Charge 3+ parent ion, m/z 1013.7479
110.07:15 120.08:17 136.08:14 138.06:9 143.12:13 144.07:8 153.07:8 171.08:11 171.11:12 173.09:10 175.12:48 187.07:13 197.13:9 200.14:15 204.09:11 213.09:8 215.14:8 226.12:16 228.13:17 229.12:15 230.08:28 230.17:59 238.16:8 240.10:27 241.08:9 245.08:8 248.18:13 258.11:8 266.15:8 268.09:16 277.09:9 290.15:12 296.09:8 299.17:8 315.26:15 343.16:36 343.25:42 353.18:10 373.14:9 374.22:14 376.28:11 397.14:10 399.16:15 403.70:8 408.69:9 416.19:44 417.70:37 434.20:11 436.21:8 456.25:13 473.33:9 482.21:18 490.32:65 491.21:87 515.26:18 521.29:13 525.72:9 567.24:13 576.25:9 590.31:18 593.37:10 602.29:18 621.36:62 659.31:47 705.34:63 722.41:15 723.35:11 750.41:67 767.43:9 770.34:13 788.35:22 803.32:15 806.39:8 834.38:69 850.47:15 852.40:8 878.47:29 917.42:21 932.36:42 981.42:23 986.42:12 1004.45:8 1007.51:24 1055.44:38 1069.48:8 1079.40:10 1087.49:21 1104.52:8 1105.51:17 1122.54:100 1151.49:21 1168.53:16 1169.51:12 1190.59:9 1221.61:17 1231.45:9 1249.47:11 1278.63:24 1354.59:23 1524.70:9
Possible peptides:
- [TMT6plex]-LFMEQEDVGLGELS[Phospho]S[Phospho]EEGSVGS[Phospho]DR	fairly high
Elemental formula: C114[13C]4H191N29[15N]O55P3S
Error: +3.6 ppm
Share of listed intensity explained: 41%
Bond coverage: 11 of 23
Organism: Mus musculus
Measured neutral mass: 3038.222 Da
Stretches of unproven order: L10-S22
Peak assignments:
m/z 120.08: Imm-F
m/z 175.12: y1
m/z 228.13: GLG internal
m/z 230.17: intact tag
m/z 290.15: y2
m/z 315.26: a1
m/z 343.25: b1
m/z 373.14: QED internal
m/z 416.19: y4-H3PO4
m/z 490.32: b2
m/z 515.26: y5-H3PO4
m/z 593.37: a3
m/z 602.29: y6-H3PO4
m/z 621.36: b3
m/z 659.31: y7-H3PO4
m/z 722.41: a4
m/z 750.41: b4
m/z 788.35: y8-H3PO4
m/z 850.47: a5
m/z 878.47: b5
m/z 1007.51: b6
m/z 1104.52: b7-H2O
m/z 1105.51: b7-NH3
m/z 1122.54: b7
m/z 1221.61: b8
m/z 1278.63: b9

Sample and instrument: The sample derives from Mus musculus. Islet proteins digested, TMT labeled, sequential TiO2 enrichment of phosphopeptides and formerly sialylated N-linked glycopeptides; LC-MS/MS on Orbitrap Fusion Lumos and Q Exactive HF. The sample: strain: C57BL/6J; material: pancreatic islets.